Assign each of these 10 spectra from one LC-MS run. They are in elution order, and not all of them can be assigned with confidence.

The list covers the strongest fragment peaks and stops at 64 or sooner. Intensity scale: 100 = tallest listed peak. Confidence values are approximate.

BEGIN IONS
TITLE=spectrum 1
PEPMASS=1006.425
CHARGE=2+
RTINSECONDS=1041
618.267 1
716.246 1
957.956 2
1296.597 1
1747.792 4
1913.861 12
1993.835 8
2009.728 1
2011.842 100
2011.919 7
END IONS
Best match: S(ph)PVGKS(ph)PPSTGSTYGSSQK
Confidence in the match: uncertain
Measured neutral mass: 2010.835 Da
Ions assigned:
* 618.267 = b6-H3PO4
* 716.246 = b6
* 1296.597 = y13
* 1747.792 = y17
* 2011.842 = precursor

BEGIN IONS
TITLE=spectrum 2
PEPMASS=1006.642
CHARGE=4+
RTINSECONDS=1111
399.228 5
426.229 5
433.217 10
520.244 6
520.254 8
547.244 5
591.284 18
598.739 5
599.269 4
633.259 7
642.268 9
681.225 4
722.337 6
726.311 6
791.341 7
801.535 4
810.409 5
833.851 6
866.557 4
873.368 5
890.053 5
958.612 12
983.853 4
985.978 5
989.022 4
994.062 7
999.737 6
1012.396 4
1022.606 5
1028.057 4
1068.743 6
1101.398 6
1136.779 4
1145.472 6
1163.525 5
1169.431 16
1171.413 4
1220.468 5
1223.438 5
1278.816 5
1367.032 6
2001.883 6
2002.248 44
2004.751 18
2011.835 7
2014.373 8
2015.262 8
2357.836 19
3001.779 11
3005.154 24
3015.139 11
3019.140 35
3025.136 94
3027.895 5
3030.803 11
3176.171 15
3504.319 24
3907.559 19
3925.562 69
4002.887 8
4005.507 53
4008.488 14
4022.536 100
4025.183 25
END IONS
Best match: HNSDAHSTTSSASPAQSPC(cam)Y(ph)SNQSDDGSDTEMASGSNR
Confidence in the match: uncertain
Other candidates: HNSDAHSTTSSASPAQSPC(cam)YSNQSDDGSDT(ph)EMASGSNR, outside chance
Measured neutral mass: 4022.539 Da
Ions assigned (first sequence):
* 433.217 = y4
* 520.244 = y5
* 591.284 = y6
* 598.739 = b12^2
* 633.259 = b13-H2O^2
* 642.268 = b13^2
* 722.337 = y7
* 726.311 = b15^2
* 833.851 = b17^2
* 873.368 = b18-H2O^2
* 1101.398 = b31^3
* 2357.836 = y21
* 3504.319 = b33

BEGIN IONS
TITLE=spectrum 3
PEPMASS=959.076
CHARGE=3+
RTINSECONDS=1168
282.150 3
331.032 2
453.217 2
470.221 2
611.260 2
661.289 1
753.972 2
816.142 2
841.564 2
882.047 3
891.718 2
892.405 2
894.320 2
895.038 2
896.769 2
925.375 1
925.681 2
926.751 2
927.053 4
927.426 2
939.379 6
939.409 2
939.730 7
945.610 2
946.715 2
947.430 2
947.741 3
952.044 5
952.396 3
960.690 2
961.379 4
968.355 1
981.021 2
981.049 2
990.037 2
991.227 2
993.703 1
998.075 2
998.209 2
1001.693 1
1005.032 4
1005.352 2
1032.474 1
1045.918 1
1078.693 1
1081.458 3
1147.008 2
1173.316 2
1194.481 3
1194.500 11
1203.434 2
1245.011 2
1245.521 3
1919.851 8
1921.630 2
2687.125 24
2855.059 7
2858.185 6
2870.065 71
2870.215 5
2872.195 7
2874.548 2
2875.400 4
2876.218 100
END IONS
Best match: TSPTTPEASATNS(ph)PC(cam)TSKPAT(ph)PAPSEK
Confidence in the match: outside chance
Other candidates: TSPTTPEASATNSPC(cam)TS(ph)KPAT(ph)PAPSEK, outside chance; TSPTTPEASATNSPC(cam)TSKPAT(ph)PAPS(ph)EK, outside chance; TSPTTPEASATNS(ph)PC(cam)TSKPATPAPS(ph)EK, outside chance
Measured neutral mass: 2874.206 Da
Ions assigned (first sequence):
* 470.221 = b5-H2O
* 1032.474 = y20-H3PO4^2
* 1045.918 = y19^2
* 1081.458 = y20^2
* 1194.500 = y22^2
* 1245.011 = y23^2
* 1245.521 = y23^2 M+1
* 2687.125 = y25

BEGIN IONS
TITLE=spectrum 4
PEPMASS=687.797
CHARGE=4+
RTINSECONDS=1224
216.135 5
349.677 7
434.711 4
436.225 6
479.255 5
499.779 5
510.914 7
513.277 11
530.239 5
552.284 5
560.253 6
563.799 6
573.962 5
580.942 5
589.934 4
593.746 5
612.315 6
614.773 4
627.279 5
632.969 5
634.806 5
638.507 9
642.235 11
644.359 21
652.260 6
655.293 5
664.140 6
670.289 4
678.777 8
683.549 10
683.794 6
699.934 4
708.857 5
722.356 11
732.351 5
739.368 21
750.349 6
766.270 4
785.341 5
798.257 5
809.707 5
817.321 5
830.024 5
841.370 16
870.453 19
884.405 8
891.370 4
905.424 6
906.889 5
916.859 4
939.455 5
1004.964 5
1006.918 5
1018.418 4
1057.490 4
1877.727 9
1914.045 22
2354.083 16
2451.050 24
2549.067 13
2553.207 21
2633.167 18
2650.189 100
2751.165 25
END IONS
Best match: KAPSAS(ph)DSDS(ph)KADSDGAKPEPVAMAR
Confidence in the match: outside chance
Other candidates: KAPS(ph)ASDSDS(ph)KADSDGAKPEPVAMAR, outside chance; KAPSASDS(ph)DS(ph)KADSDGAKPEPVAMAR, outside chance
Measured neutral mass: 2747.159 Da
Ions assigned (first sequence):
* 499.779 = y9^2
* 563.799 = y11^2
* 612.315 = y12-H2O^2
* 644.359 = y6
* 683.549 = precursor-NH3^4
* 683.794 = precursor-NH3^4 M+1
* 722.356 = y14^2
* 841.370 = b9-H3PO4
* 870.453 = y8
* 905.424 = y17^2
* 2451.050 = y24-H3PO4
* 2549.067 = y24

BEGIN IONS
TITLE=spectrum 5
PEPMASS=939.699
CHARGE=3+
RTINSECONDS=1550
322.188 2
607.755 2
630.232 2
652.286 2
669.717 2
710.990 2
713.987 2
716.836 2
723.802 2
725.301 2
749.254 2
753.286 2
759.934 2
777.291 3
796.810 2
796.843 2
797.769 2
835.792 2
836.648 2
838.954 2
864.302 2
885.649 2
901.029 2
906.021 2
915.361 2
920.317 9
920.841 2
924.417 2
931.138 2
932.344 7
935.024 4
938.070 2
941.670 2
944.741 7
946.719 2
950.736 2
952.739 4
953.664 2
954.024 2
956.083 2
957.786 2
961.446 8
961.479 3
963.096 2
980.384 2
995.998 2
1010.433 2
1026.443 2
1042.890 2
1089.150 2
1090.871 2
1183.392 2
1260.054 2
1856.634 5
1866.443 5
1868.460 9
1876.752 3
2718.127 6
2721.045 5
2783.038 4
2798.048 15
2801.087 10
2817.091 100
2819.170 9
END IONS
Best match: QMNENS(ph)VTHC(cam)SENNMPSSDLADEK
Confidence in the match: outside chance
Other candidates: QMNENSVTHC(cam)S(ph)ENNMPSSDLADEK, outside chance; QMNENSVT(ph)HC(cam)SENNMPSSDLADEK, outside chance
Measured neutral mass: 2816.075 Da
Ions assigned (first sequence):
* 652.286 = y12-NH3^2
* 725.301 = y13^2
* 749.254 = b12^2
* 797.769 = b13-NH3^2
* 920.317 = b15-NH3^2
* 961.446 = y9
* 1856.634 = b15
* 2817.091 = precursor

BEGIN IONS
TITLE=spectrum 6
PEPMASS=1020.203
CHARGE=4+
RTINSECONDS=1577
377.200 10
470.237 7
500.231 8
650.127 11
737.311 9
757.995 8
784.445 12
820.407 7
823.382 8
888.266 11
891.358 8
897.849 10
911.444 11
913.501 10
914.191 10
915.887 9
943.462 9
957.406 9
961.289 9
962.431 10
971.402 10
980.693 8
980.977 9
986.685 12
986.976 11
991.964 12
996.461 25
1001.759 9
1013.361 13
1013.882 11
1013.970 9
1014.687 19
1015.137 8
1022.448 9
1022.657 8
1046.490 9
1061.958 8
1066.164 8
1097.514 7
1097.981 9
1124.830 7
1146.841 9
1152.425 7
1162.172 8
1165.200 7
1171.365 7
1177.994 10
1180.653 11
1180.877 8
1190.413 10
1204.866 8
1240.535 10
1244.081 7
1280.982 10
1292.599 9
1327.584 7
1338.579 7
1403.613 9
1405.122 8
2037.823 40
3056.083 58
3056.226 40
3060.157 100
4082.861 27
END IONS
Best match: NVQQDNSEAGTQPQVQTDAQQTSQSPPS(ph)PELTSEENK
Confidence in the match: outside chance
Other candidates: NVQQDNSEAGTQPQVQTDAQQTSQS(ph)PPSPELTSEENK, outside chance
Measured neutral mass: 4076.783 Da
Ions assigned (first sequence):
* 470.237 = b4
* 820.407 = y7
* 1046.490 = y9
* 1403.613 = y25^2

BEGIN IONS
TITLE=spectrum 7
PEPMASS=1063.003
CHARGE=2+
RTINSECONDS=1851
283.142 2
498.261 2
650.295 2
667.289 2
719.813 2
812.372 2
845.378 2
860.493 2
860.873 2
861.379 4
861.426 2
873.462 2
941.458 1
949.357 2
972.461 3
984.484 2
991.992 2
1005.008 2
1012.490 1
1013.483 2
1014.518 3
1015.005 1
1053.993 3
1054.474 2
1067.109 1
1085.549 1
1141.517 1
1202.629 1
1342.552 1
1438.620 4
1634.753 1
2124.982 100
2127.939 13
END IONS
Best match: YPTEGISHVTS(ph)PSSDVIQK
Confidence in the match: uncertain
Other candidates: YPTEGISHVT(ph)SPSSDVIQK, outside chance
Measured neutral mass: 2123.991 Da
Ions assigned (first sequence):
* 873.462 = y8
* 972.461 = y18-H2O^2
* 984.484 = b9
* 1053.993 = precursor-H2O^2
* 1054.474 = precursor-NH3^2
* 1141.517 = y10
* 1634.753 = y15
* 2124.982 = precursor

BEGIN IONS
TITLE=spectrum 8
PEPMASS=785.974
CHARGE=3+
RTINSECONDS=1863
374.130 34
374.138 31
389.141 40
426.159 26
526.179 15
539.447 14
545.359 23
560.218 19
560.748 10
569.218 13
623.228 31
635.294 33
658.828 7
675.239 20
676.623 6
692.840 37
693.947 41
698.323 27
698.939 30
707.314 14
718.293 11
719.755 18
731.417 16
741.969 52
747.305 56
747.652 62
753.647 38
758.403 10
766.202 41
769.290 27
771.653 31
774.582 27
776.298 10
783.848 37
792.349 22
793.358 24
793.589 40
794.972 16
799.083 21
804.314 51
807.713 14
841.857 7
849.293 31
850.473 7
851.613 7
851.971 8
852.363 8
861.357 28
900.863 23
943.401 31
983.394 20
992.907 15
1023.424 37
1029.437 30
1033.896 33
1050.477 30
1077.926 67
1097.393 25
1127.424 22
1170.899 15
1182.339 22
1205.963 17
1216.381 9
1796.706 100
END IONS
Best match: DSGNWDTSGS(ph)ELS(ph)EGELEKR
Confidence in the match: favoured
Other candidates: DSGNWDTS(ph)GSELS(ph)EGELEKR, outside chance
From protein: Pre-mRNA-processing factor 40 homolog A (PRPF40A, O75400); Position in protein: 926-945; Organism: Homo sapiens; Measured neutral mass: 2354.900 Da
Ions assigned (first sequence):
* 374.130 = b4
* 560.218 = b5
* 635.294 = y10^2
* 675.239 = b6
* 698.323 = y12-H3PO4^2
* 731.417 = y6
* 747.305 = y12^2
* 776.298 = b7
* 792.349 = y14-H3PO4^2
* 983.394 = y16-NH3^2
* 1216.381 = b11
* 1796.706 = y15

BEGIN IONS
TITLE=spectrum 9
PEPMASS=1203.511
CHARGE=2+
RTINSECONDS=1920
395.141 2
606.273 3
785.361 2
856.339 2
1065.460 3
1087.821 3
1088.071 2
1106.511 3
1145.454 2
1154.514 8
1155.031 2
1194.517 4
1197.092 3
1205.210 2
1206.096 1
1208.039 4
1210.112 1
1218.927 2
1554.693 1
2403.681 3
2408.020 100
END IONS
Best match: RAS(ph)PPVS(ph)PIPVSEYC(cam)ESENK
Confidence in the match: uncertain
Measured neutral mass: 2405.007 Da
Ions assigned:
* 395.141 = b3
* 606.273 = y5
* 1065.460 = b9
* 1145.454 = y9
* 1154.514 = precursor-H3PO4^2
* 1194.517 = precursor-H2O^2

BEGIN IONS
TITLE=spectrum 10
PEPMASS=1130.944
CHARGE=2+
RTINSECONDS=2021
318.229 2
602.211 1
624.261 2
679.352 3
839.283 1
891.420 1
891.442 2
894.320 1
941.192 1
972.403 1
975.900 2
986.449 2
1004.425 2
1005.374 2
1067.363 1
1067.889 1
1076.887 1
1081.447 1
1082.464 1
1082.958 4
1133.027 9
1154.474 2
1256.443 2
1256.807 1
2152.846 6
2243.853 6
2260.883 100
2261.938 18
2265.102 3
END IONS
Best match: MGMGNNYSGGYGT(ph)PDGLGGYGR
Confidence in the match: uncertain
Other candidates: MGMGNNYS(ph)GGYGTPDGLGGYGR, outside chance; MGMGNNYSGGY(ph)GTPDGLGGYGR, outside chance
Measured neutral mass: 2259.873 Da
Ions assigned (first sequence):
* 679.352 = y7
* 891.442 = y9
* 894.320 = b9-H2O
* 2260.883 = precursor

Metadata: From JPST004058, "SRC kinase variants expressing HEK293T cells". In terms of species, the sample is from Homo sapiens. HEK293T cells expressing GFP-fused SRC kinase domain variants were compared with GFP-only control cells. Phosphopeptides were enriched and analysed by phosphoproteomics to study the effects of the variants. Conditions of this sample: strain: HEK293T; material: cell lysate; extract: TiO2 phosphopeptide enrichment; genotype: GFP only (control). Enzyme: trypsin.